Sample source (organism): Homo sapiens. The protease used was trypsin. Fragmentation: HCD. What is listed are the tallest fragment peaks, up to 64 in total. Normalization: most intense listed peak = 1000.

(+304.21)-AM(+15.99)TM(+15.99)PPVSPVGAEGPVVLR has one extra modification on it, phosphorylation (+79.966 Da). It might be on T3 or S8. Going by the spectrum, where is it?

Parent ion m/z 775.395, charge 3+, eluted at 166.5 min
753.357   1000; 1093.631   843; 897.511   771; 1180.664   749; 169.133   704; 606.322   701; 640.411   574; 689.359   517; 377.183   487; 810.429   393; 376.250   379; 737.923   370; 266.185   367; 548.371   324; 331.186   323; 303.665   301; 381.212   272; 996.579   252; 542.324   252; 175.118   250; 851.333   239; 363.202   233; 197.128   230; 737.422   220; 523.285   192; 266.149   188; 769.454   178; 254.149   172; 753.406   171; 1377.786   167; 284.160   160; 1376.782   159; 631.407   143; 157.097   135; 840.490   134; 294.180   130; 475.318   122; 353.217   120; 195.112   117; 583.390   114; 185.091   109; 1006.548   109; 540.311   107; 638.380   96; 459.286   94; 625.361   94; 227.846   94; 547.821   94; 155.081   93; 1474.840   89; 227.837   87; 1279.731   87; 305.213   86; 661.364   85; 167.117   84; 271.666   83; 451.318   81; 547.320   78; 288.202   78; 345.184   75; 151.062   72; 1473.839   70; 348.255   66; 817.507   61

It sits on T3: (+304.21)-AM(+15.99)T(+79.97)M(+15.99)PPVSPVGAEGPVVLR. T3 accounts for y15++ at 737.422, b4 at 851.333 and y12 at 1180.664, which S8 cannot do.

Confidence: 99%
Identified fragments: 175.12 = y1, 288.20 = y2, 583.39 = y5, 640.41 = y6, 769.45 = y7, 840.49 = y8, 897.51 = y9, 996.58 = y10, 1093.63 = y11, 547.32 = y11++, 1180.66 = y12, 1279.73 = y13, 1376.78 = y14, 1473.84 = y15, 737.42 = y15++, 376.25 = b1, 523.29 = b2, 851.33 = b4, 459.29 = b2-CH4SO, 606.32 = b3-H3PO4, 753.36 = b4-H3PO4, 348.26 = a1, 155.08 = GP internal, 157.10 = VG internal, 167.12 = PP-CO internal, 169.13 = PV-CO internal, 185.09 = SP internal, 195.11 = PP internal, 197.13 = PV internal, 254.15 = PVG internal, 266.15 = PVS-H2O internal, 284.16 = PVS internal, 294.18 = PPV internal, 353.22 = GPVV internal, 381.21 = PPVS internal, 305.21 = whole tag, 547.82 = y11++ isotope, 737.92 = y15++ isotope, 1377.79 = y14 isotope, 1474.84 = y15 isotope